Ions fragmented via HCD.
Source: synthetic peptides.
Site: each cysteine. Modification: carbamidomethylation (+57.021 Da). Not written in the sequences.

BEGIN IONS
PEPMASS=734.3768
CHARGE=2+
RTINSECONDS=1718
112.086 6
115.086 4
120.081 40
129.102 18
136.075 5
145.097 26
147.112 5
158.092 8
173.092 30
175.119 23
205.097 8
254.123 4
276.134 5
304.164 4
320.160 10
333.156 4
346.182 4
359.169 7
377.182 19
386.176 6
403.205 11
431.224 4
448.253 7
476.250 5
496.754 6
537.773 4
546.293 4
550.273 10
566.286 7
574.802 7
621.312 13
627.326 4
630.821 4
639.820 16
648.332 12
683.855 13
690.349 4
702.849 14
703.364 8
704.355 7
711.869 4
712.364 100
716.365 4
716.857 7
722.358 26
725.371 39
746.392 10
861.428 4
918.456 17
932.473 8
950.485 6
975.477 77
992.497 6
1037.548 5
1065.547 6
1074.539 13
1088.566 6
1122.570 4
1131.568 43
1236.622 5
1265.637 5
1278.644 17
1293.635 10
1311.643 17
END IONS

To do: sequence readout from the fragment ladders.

Precursor: m/z 734.3768; charge: 2+; neutral mass: 1466.739 Da.

y ladder from the C-terminus, baseline water + proton = 19.018:
y1 175.119: +156.101 = R
y? 346.182: +171.063 = possibly G + N (order not shown)
y? 403.205: +57.023 = G
y? 550.273: +147.068 = F
y? 621.312: +71.039 = A
y? 722.358: +101.046 = T
y? 992.497: +270.139 = possibly N + R (order not shown)
Interval from the last y ion to the full peptide (MH+): 475.25 = residues not identified by this step

The b ions, taken from the N-terminus, build up from a proton (1.007):
b2 173.092: +172.085 = possibly A + T (order not shown)
b3 320.160: +147.068 = F
b4 377.182: +57.022 = G
b5 476.250: +99.068 = V
b? 746.392: +270.142 = possibly N + R (order not shown)
b? 1065.547: +319.155 = possibly R + Y (order not shown)
b? 1122.570: +57.023 = G
b? 1236.622: +114.052 = possibly N, or G + G
b? 1293.635: +57.013 = G
Step from the last b ion to MH+ less water: 156.10 = R

Sequence with mass gaps: [gap 172.085]FGV[gap 270.142]TAFG[gap 114.052]GR.

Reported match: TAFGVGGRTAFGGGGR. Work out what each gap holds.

Gap 172.085 -> TA (172.085)
Gap 270.142 -> GGR (270.144)
Gap 114.052 -> GG (114.043)
Peptide mass: 1466.738 Da (calculated).

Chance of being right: 0.99
Explained peaks:
imm. R-NH3	112.086
imm. F	120.081
a2	145.097
y1-NH3	158.092
b2	173.092
y1	175.119
int(FG)	205.097
int(AFG)	276.134
int(FGV)	304.164
b3	320.160
int(AFGG)	333.156
y4	346.182
b4-H2O	359.169
b4	377.182
y5-NH3	386.176
y5	403.205
y9-NH3(2+)	431.224
a5	448.253
b5	476.250
y11(2+)	496.754
y12-NH3(2+)	537.773
y12(2+)	546.293
y6	550.273
y13-NH3(2+)	566.286
y13(2+)	574.802
y7	621.312
y14-NH3(2+)	639.820
y14(2+)	648.332
y15(2+)	683.855
y8	722.358
prec-H2O(2+)	725.371
b8	746.392
y9-NH3	861.428
y10-NH3	918.456
y11-NH3	975.477
y11	992.497
a11	1037.548
b11	1065.547
y12-NH3	1074.539
b12	1122.570
y13-NH3	1131.568
b14	1236.622
a15	1265.637
y14-NH3	1278.644
b15	1293.635